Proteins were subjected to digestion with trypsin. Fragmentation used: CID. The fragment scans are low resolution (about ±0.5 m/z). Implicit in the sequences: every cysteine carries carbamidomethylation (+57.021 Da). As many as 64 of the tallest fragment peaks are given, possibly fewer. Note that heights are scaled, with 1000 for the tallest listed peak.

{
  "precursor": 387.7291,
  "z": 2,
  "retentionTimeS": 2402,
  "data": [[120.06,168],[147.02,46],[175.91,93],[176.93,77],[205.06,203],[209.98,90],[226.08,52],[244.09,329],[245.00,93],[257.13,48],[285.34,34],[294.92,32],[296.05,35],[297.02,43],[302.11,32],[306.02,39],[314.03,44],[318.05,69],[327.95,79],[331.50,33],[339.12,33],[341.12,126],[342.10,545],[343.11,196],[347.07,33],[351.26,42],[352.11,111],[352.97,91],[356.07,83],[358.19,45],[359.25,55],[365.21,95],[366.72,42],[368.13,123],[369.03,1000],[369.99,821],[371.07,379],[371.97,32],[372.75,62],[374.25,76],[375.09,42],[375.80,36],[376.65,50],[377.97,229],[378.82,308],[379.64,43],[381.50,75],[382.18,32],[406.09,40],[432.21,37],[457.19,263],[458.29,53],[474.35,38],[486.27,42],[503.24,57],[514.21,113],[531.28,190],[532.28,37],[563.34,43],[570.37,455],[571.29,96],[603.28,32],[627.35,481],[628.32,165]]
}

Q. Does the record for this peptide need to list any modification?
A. No.

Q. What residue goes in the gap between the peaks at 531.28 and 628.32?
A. That is a gap of 97.04, so it matches proline (P) (residue mass 97.05).

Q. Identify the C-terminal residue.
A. K = lysine.

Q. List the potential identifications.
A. FGINVPK
Confidence in the match: 98%

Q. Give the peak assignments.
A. y6 (627.35) | y5 (570.37) | y2 (244.09) | parent-H2O++ (378.82) | y4 (457.19) | b2 (205.06) | b5 (531.28) | b6 (628.32) | b5-NH3 (514.21) | y5 M+1 (571.29) | a5 (503.24) | y4 M+1 (458.29) | y2-H2O (226.08) | y1 (147.02) | b4 (432.21) | b5 M+1 (532.28)

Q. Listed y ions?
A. y1, y2, y4, y5 and y6.

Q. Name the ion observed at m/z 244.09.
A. The peak at m/z 244.09 is assigned to y2, which represents the last 2 residues (PK), charge 1+.